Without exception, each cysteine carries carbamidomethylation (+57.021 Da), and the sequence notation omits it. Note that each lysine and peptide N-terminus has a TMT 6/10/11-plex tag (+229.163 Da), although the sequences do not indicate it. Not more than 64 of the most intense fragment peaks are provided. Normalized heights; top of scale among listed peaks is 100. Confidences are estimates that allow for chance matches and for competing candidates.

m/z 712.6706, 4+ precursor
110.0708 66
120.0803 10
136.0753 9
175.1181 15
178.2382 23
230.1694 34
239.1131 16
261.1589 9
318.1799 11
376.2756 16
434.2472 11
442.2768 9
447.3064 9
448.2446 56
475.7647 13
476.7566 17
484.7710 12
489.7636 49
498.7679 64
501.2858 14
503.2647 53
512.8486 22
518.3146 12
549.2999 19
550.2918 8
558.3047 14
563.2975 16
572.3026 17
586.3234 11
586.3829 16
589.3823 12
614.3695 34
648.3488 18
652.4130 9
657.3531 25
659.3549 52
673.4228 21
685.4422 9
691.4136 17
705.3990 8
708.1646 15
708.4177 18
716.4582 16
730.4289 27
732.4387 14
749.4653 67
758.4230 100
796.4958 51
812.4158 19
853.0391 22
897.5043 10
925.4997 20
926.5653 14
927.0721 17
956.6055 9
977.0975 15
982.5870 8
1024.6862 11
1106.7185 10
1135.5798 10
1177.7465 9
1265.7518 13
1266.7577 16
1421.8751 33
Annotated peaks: 175.1181 y1+ +R, 442.2768 y4+ +GPL, 652.4130 y6+ +PL, 749.4653 y7+ +P, 1106.7185 y8+ +K, 589.3823 y9++ +A, 1421.8751 y11+ +PF, 796.4958 y13++ +GI, 853.0391 y14++ +L, 926.5653 y15++ +F, 977.0975 y16++ +T, 503.2647 b3+ +GTD, 659.3549 b5+ +VG, 758.4230 b6+ +V, 448.2446 b7++ +H, 498.7679 b8++ +T, 572.3026 b9++ +F, 657.3531 b11++ +LG, 732.4387 y7-NH3+, 489.7636 b8-H2O++, 563.2975 b9-H2O++, 648.3488 b11-H2O++, 730.4289 a6+, 708.1646 parent-H2O++++, 708.4177 parent-NH3++++, 239.1131 internal HT, 261.1589 internal FL, 318.1799 internal FLG, 673.4228 internal PFAK, 110.0708 immonium H, 120.0803 immonium F, 230.1694 intact tag, 927.0721 y15++ M+1
Proposed peptides: {"GTDVGVHTFLGIPFAKPPLGPLR": "99%"}
Monoisotopic mass: 2846.6577 Da | Intensity explained: 69% | Organism: Felis catus | Stretches of unproven order: G1-D3, V4-G5, P13-F14, P18-L19, G20-L22

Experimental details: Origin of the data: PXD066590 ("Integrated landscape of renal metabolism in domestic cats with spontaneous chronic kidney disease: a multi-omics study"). In terms of species, the sample is from Felis catus. Recorded for this sample: material: kidney cortex. The sample was digested using trypsin. Instrument for these spectra: Orbitrap Fusion Lumos.